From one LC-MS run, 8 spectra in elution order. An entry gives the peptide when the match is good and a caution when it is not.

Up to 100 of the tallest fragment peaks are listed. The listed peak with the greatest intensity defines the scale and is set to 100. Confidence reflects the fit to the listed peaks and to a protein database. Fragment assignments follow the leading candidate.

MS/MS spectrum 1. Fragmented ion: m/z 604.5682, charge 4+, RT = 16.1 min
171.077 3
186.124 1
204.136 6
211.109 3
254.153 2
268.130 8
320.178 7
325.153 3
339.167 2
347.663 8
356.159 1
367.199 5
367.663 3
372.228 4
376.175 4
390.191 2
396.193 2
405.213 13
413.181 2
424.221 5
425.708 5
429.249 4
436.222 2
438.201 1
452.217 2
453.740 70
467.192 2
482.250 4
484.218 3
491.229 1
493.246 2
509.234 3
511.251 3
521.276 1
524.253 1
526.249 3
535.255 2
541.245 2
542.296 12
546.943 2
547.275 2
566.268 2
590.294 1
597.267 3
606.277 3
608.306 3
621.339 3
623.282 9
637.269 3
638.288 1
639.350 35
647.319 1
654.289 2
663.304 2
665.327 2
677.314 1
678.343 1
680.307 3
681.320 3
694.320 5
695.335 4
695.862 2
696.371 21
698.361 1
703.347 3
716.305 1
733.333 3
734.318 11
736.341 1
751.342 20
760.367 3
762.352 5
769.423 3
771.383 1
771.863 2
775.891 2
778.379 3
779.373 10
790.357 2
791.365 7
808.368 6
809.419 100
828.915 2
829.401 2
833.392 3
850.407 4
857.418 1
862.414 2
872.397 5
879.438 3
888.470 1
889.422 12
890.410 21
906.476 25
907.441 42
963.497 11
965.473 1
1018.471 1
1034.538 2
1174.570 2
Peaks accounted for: 623.282 [y5] | 694.320 [y6] | 347.663 [y6++] | 751.342 [y7] | 376.175 [y7++] | 963.497 [y9] | 482.250 [y9++] | 1034.538 [y10] | 733.333 [y7-H2O] | 734.318 [y7-NH3] | 367.663 [y7-NH3++]
Top hit: GPGLGRRDLSSADPAVLGATMESR picked at isotope +2 (45%)

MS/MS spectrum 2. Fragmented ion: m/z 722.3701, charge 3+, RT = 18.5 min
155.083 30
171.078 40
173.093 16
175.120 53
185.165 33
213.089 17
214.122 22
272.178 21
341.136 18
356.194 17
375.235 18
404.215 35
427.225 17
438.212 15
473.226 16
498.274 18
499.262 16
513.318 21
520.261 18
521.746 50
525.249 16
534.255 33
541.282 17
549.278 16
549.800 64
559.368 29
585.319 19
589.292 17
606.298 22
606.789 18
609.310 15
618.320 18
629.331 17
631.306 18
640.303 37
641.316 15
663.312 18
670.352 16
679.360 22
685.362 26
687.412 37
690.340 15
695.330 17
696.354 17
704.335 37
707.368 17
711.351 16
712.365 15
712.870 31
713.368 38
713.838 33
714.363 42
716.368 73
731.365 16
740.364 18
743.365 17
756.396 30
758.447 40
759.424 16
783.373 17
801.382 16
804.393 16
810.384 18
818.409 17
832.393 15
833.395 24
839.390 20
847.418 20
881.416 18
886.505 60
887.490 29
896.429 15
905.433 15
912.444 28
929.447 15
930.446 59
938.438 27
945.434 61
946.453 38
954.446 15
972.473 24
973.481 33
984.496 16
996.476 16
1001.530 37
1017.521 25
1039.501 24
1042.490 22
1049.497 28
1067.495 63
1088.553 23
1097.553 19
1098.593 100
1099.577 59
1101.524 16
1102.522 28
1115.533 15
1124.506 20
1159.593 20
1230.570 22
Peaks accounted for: 175.120 [y1] | 375.235 [y3] | 687.412 [y6] | 758.447 [y7] | 886.505 [y8] | 1001.530 [y9] | 1098.593 [y10] | 549.800 [y10++] | 618.320 [y11++] | 847.418 [y15++] | 585.319 [b5] | 714.363 [b6] | 930.446 [b8] | 1067.495 [b9] | 534.255 [b9++] | 640.303 [b11++] | 704.335 [b12++] | 839.390 [b15++] | 984.496 [y9-NH3] | 541.282 [y10-NH3++] | 696.354 [b6-H2O] | 783.373 [b7-H2O] | 912.444 [b8-H2O] | 1049.497 [b9-H2O] | 525.249 [b9-H2O++] | 695.330 [b12-H2O++] | 173.093 [a2] | 1039.501 [a9] | 716.368 [precursor-H2O+++]
Top hit: EAEK[Methyl]LESEHPDQAQAILSR (50%) / E[Methyl]AEKLESEHPDQAQAILSR (20%) / EAE[Methyl]KLESEHPDQAQAILSR (20%)
Protein match: Spectrin beta chain, non-erythrocytic 1 (SPTBN1, Q01082)

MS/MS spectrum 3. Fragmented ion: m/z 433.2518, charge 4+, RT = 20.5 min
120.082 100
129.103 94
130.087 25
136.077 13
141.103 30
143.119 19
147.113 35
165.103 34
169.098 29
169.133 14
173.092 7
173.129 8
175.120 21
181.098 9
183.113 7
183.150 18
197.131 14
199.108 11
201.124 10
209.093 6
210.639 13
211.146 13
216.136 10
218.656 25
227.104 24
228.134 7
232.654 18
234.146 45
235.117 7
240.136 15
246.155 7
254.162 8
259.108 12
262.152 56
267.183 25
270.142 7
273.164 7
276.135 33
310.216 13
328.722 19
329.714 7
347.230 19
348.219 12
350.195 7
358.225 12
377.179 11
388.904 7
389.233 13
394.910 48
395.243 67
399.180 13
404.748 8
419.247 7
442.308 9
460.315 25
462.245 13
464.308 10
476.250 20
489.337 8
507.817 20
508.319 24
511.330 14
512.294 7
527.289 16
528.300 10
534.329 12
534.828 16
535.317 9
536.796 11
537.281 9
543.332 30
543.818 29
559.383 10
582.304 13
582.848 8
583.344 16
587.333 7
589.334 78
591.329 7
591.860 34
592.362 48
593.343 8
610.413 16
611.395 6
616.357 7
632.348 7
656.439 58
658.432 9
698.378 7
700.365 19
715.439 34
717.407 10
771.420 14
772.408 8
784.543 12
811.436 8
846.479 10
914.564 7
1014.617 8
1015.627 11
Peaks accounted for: 147.113 [y1] | 489.337 [y4] | 715.439 [y6] | 358.225 [y6++] | 846.479 [y7] | 536.796 [y9++] | 211.146 [b2] | 464.308 [b4] | 232.654 [b4++] | 129.103 [y1-H2O] | 130.087 [y1-NH3] | 175.120 [b3-H2O++] | 543.332 [b5-H2O] | 183.150 [a2]
Top hit: LPRPPPPEMPESLK[Methyl]K (35%)

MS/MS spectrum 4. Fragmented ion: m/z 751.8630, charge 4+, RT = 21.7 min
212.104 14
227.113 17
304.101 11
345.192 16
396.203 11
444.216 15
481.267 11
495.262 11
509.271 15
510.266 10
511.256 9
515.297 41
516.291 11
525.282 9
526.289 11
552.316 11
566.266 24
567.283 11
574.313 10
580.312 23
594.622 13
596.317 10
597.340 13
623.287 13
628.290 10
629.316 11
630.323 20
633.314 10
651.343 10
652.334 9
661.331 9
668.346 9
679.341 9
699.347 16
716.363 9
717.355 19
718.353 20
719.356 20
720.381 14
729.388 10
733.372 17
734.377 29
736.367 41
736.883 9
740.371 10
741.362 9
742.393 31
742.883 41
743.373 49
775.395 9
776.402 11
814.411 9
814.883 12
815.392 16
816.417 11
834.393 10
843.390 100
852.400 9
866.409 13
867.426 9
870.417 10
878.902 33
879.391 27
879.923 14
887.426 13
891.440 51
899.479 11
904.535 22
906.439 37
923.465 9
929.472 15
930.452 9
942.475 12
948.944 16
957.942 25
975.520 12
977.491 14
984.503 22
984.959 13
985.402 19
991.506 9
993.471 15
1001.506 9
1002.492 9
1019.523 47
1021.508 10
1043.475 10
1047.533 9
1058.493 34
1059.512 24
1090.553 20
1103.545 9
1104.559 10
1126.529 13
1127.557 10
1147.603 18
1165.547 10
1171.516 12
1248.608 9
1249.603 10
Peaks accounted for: 345.192 [y3] | 515.297 [y5] | 630.323 [y6] | 717.355 [y7] | 887.426 [y9] | 444.216 [y9++] | 1058.493 [y11] | 814.883 [y16++] | 843.390 [y17++] | 878.902 [y18++] | 957.942 [y20++] | 719.356 [y23+++] | 566.266 [b6] | 623.287 [b7] | 736.367 [b8] | 906.439 [b10] | 1019.523 [b11] | 1090.553 [b12] | 1147.603 [b13] | 1248.608 [b14] | 1002.492 [b22++] | 1059.512 [b23++] | 699.347 [y7-H2O] | 870.417 [y9-NH3] | 834.393 [y17-H2O++] | 948.944 [y20-H2O++] | 984.959 [y21-NH3++] | 1126.529 [y24-NH3++] | 718.353 [b8-H2O] | 1001.506 [b11-H2O] | 993.471 [b22-H2O++] | 815.392 [y16++ isotope] | 1249.603 [b14 isotope]
Top hit: GP[Oxidation]P[Oxidation]GPQGLP[Oxidation]GLAGTAGEP[Oxidation]GRDGNP[Oxidation]GSDGLP[Oxidation]GR (20%) / GPP[Oxidation]GP[Oxidation]QGLP[Oxidation]GLAGTAGEP[Oxidation]GRDGNP[Oxidation]GSDGLP[Oxidation]GR (20%)

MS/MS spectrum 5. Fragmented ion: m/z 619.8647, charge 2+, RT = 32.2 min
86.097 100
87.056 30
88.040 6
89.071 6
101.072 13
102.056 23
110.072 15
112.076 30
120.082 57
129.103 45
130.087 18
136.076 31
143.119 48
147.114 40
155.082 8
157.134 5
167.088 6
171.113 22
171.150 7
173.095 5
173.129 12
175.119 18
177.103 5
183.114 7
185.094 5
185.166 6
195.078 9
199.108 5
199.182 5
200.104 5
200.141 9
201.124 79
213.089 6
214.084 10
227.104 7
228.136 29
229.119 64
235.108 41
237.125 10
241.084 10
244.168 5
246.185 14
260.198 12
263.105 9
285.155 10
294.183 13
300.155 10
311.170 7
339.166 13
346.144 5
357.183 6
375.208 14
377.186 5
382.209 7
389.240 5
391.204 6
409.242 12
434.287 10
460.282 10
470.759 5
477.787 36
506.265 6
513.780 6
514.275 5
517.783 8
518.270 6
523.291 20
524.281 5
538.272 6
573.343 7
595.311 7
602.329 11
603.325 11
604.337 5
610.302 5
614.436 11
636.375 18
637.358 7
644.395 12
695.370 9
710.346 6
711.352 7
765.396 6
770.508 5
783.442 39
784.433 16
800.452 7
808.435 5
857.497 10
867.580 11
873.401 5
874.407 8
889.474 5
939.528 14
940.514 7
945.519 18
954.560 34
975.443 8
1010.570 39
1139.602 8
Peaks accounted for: 147.114 [y1] | 260.198 [y2] | 389.240 [y3] | 460.282 [y4] | 644.395 [y6] | 857.497 [y8] | 954.560 [y9] | 477.787 [y9++] | 171.113 [b2] | 285.155 [b3] | 382.209 [b4] | 595.311 [b6] | 129.103 [y1-H2O] | 130.087 [y1-NH3] | 143.119 [a2] | 311.170 [internal PGK[Formyl]] | 86.097 [imm(L/I)] | 87.056 [imm(N)] | 102.056 [imm(E)]
Top hit: GLNPGK[Formyl]AIAEIK (90%)
Bond coverage: 8 of 11
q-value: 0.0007
Protein match: Succinate dehydrogenase [ubiquinone] iron-sulfur subunit, mitochondrial (SDHB, P21912)

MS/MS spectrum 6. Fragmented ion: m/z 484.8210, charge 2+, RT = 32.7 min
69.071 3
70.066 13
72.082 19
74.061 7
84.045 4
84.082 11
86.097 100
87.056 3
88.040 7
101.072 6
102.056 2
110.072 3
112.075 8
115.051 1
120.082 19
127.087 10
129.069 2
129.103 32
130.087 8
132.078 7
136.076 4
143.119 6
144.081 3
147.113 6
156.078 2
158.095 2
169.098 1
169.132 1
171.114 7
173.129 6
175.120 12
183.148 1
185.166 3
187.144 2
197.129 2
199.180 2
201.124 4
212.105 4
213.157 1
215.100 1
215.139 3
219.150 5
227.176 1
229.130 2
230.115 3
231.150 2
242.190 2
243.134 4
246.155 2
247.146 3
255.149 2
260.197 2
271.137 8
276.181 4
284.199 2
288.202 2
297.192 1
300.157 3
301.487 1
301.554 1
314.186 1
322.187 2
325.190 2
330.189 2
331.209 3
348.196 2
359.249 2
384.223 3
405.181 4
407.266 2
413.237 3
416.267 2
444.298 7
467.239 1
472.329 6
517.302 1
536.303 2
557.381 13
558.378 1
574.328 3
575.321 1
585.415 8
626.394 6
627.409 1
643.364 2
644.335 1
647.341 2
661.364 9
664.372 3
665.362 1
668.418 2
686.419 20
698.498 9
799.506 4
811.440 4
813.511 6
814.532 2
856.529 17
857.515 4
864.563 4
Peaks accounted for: 175.120 [y1] | 246.155 [y2] | 472.329 [y4] | 585.415 [y5] | 698.498 [y6] | 271.137 [b2] | 384.223 [b3] | 158.095 [y1-NH3] | 229.130 [y2-NH3] | 297.192 [b5-NH3++] | 87.056 [a1] | 86.097 [imm(L/I)]
Top hit: NK[Formyl]LILIAR (25%) / [Formyl]-NKLILIAR (25%)

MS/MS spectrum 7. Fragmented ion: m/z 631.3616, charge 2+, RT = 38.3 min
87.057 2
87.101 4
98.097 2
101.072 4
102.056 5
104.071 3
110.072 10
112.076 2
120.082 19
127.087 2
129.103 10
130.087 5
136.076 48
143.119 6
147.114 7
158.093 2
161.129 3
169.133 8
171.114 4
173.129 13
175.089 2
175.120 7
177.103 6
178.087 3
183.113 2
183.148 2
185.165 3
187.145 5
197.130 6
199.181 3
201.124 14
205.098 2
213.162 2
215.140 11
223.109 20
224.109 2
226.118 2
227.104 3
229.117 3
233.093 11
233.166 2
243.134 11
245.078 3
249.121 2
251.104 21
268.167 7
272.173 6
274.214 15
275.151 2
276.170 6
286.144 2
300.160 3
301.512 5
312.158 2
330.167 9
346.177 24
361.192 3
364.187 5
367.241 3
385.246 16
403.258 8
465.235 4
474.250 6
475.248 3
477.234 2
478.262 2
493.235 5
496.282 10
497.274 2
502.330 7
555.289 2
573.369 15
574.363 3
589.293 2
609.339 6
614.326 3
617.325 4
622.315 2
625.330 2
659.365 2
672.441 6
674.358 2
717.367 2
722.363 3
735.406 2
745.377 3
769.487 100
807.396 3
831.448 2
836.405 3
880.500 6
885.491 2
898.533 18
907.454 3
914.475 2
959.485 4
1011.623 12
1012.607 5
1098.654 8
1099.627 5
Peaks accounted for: 147.114 [y1] | 403.258 [y3] | 502.330 [y4] | 573.369 [y5] | 672.441 [y6] | 769.487 [y7] | 385.246 [y7++] | 898.533 [y8] | 1011.623 [y9] | 1098.654 [y10] | 251.104 [b2] | 364.187 [b3] | 493.235 [b4] | 129.103 [y1-H2O] | 130.087 [y1-NH3] | 233.093 [b2-H2O] | 346.177 [b3-H2O] | 223.109 [a2] | 143.119 [internal VA-CO] | 171.114 [internal VA] | 173.129 [internal SL-CO] | 183.113 [internal SL-H2O] | 197.130 [internal PV] | 201.124 [internal SL] | 215.140 [internal LE-CO] | 227.104 [internal EP] | 243.134 [internal LE] | 268.167 [internal PVA] | 312.158 [internal SLE-H2O] | 330.167 [internal SLE] | 102.056 [imm(E)] | 136.076 [imm(Y)]
Top hit: YSLEPVAVE[Methyl]LK (30%) / YSLEPVAVELK[Methyl] (15%)

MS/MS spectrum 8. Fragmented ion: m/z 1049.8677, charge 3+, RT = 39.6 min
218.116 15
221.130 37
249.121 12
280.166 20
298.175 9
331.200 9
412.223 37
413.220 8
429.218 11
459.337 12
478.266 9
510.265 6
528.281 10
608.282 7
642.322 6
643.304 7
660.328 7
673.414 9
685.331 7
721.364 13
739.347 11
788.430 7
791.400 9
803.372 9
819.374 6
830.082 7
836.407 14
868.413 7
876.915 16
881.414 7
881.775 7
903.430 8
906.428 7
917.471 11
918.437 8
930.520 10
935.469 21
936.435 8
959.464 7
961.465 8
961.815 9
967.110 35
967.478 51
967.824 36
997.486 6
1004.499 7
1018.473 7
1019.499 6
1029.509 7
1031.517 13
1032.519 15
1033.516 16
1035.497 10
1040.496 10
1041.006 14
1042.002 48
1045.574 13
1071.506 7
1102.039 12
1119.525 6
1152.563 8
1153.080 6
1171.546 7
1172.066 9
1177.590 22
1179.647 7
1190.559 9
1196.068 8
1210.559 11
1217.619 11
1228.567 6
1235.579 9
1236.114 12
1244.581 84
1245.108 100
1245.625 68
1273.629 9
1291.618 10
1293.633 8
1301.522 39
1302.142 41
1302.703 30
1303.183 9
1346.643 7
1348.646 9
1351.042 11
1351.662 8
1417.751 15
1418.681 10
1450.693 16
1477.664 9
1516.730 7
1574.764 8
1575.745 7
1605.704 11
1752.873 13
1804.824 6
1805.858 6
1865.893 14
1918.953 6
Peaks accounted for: 673.414 [y6] | 788.430 [y7] | 917.471 [y8] | 1045.574 [y9] | 1217.619 [y11] | 1346.643 [y12] | 1804.824 [y16] | 959.464 [y17++] | 1102.039 [y20++] | 1152.563 [y21++] | 1196.068 [y22++] | 1244.581 [y23++] | 249.121 [b2] | 660.328 [b6] | 1235.579 [y23-H2O++] | 1236.114 [y23-NH3++] | 429.218 [b4-H2O] | 528.281 [b5-H2O] | 642.322 [b6-H2O] | 643.304 [b6-NH3] | 1171.546 [b22-H2O++] | 221.130 [a2]
Top hit: TFPTVNPSTGEVIC[Carbamidomethyl]QVAEGDKEDVDK[Methyl]AVK (25%) / TFPTVNPSTGEVIC[Carbamidomethyl]QVAEGDKEDVD[Methyl]KAVK (10%)

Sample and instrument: The analysed material came from Homo sapiens. Conditions of this sample: material: kidney biopsy, formalin-fixed paraffin-embedded; clinical group: focal segmental glomerulosclerosis (children). Protease: trypsin. These are HCD spectra acquired on Q Exactive HF.